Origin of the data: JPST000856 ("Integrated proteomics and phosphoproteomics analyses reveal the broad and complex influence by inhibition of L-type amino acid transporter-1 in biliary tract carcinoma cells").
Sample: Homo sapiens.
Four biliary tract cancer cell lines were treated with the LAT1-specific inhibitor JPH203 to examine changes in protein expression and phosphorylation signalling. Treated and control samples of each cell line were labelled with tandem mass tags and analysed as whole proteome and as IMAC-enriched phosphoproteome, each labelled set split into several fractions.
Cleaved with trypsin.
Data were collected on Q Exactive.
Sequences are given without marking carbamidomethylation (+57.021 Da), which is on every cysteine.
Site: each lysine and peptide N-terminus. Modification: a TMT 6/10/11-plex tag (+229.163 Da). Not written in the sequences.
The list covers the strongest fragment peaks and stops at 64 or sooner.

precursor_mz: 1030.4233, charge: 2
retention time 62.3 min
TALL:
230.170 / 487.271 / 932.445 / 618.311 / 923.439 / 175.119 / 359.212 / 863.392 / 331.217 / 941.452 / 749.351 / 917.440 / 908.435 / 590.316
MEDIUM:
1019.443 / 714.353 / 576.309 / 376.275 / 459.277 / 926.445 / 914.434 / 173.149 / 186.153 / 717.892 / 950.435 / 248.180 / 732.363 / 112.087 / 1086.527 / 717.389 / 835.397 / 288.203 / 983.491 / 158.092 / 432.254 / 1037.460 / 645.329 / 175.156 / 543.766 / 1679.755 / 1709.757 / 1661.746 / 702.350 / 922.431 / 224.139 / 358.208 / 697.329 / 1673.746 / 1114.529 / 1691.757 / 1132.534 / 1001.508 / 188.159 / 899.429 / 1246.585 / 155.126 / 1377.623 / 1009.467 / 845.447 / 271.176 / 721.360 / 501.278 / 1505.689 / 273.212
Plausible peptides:
1) EQMMNSS[+79.9663]ISS[+79.9663]GSGSLR | 0.75
2) EQMMNSS[+79.9663]ISSGS[+79.9663]GSLR | 0.10
3) EQMMNSS[+79.9663]IS[+79.9663]SGSGSLR | 0.05
The peaks do not settle the modification site.
Protein match: Disks large homolog 1 (DLG1, Q12959)
Location: 562-577
Assigned peaks for the first candidate:
175.119  y1
288.203  y2
432.254  y4
576.309  y6
359.212  b1
487.271  b2
618.311  b3
749.351  b4
863.392  b5
158.092  y1-NH3
271.176  y2-NH3
358.208  y3-NH3
501.278  y5-H2O
645.329  y7-H3PO4
732.363  y8-H3PO4
845.447  y9-H3PO4
1019.443  b7-H3PO4
1132.534  b8-H3PO4
331.217  a1
459.277  a2
590.316  a3
721.360  a4
835.397  a5
112.087  imm(R-NH3)
230.170  intact tag